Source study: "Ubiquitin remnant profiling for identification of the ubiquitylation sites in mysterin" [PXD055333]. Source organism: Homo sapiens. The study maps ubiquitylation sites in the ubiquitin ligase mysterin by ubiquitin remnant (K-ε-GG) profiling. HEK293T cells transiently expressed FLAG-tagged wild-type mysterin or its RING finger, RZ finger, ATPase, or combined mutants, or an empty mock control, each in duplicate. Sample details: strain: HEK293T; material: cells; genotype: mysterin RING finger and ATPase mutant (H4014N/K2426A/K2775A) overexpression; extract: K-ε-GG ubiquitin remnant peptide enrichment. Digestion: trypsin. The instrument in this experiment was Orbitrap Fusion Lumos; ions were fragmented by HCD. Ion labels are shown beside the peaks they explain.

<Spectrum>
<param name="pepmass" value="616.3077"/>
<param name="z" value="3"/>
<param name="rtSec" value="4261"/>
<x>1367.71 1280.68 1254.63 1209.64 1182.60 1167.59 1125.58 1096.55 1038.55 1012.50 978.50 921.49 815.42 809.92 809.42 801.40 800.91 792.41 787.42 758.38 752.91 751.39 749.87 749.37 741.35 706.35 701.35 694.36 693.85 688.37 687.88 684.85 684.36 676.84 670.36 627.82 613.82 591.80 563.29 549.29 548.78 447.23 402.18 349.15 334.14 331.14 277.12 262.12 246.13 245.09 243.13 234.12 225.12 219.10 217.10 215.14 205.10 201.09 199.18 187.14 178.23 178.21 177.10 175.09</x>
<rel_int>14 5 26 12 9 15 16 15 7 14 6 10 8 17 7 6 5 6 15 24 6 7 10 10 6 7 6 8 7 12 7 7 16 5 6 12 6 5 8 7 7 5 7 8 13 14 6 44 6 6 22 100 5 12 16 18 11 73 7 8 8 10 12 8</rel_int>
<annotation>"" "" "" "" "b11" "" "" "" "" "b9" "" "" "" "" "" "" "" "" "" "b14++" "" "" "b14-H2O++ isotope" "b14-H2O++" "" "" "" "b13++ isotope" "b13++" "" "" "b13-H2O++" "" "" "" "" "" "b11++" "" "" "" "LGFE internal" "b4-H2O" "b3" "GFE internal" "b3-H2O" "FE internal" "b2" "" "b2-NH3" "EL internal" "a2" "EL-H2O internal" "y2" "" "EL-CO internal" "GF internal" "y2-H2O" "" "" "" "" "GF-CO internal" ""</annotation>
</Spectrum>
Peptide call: NFSAGGHK[+114.0429]VGLGFELEA
Estimated confidence: very likely, 85%
Other candidates: n/a
Modifications: a diglycine remnant of ubiquitin on K8
Theoretical neutral mass: 1845.9010 Da
Error: +0.2 ppm
Share of listed intensity explained: 55%
Protein match: Non-selective voltage-gated ion channel VDAC3 (VDAC3, Q9Y277)
Residues: 267-283
Neutral mass: 1845.901 Da
Stretches of unproven order: N1-F2, A4-V9, G10-L11, G12-F13, E16-A17